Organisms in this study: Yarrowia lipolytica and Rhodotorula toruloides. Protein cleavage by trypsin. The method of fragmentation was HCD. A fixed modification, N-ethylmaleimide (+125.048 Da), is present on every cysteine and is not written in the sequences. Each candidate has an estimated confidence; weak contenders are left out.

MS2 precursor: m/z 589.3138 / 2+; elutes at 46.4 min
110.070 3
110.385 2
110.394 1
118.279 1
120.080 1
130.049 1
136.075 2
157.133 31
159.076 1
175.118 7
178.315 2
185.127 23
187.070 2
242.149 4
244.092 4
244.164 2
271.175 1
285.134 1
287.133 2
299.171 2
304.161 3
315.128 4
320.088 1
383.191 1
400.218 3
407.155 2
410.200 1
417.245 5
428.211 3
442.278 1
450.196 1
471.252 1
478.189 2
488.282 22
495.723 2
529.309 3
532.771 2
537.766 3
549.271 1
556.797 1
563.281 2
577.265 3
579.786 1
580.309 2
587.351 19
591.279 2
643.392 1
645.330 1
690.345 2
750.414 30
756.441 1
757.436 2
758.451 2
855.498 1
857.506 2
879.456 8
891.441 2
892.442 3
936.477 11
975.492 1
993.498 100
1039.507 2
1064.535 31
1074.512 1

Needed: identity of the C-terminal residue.
That is arginine (R).

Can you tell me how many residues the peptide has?
11 residues long.

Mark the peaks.
Y immonium 136.08; a2 157.13; internal GE-28 159.08; y1 175.12; b2 185.13; internal GE 187.07; b3 242.15; internal GGE 244.09; a4 271.18; y2-17 287.13; b4 299.17; y2 304.16; internal AGGE 315.13; y3-17 400.22; internal GGEY 407.16; b5-18 410.20; y3 417.25; b5 428.21; y4-17 471.25; y4 488.28; y10^2 532.77; a6 563.28; precursor-18^2 580.31; y5 587.35; b6 591.28; b7 690.35; y6 750.41; y7 879.46; y8 936.48; y9-18 975.49; y9 993.50; y10 1064.54

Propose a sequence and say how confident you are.
LAGGEYVALER
ID confidence: very high